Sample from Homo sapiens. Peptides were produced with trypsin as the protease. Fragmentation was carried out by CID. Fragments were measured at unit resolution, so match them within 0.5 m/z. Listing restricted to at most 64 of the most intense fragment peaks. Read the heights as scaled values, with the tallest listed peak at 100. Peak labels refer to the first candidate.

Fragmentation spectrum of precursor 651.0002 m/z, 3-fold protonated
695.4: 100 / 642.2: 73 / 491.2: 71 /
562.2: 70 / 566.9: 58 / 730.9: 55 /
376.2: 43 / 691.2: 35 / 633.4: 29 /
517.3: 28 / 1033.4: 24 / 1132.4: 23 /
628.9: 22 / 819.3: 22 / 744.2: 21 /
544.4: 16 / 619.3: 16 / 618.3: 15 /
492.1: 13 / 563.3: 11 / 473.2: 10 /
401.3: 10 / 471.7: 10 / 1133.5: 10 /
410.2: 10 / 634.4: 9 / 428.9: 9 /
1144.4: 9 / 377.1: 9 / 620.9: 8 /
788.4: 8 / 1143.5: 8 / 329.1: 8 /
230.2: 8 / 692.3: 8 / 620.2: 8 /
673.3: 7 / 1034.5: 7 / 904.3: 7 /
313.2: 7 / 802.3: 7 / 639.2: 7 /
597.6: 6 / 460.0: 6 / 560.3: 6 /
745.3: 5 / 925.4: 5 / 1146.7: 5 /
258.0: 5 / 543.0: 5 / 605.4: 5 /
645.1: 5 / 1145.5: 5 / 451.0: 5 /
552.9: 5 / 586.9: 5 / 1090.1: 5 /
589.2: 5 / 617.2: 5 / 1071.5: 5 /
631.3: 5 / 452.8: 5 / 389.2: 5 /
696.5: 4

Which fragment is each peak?
376.2 y1, 377.1 y1 iso1, 410.2 y5(2+), 452.8 b6(2+), 473.2 y2-H2O, 491.2 y2, 492.1 y2 iso1, 517.3 b7(2+), 562.2 y3, 563.3 y3 iso1, 566.9 b8(2+), 617.2 a4, 673.3 y4-H2O, 691.2 y4, 692.3 y4 iso1, 695.4 b10(2+), 730.9 b11(2+), 744.2 b5, 745.3 b5 iso1, 788.4 b12(2+), 819.3 y5, 904.3 b6, 1033.4 b7, 1034.5 b7 iso1, 1132.4 b8, 1133.5 b8 iso1

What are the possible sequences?
[TMT6plex]-TGEQVC[Carbamidomethyl]EVQEADK[TMT6plex]
Est. probability: 0.99

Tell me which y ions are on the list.
y1, y2, y3, y4 and y5.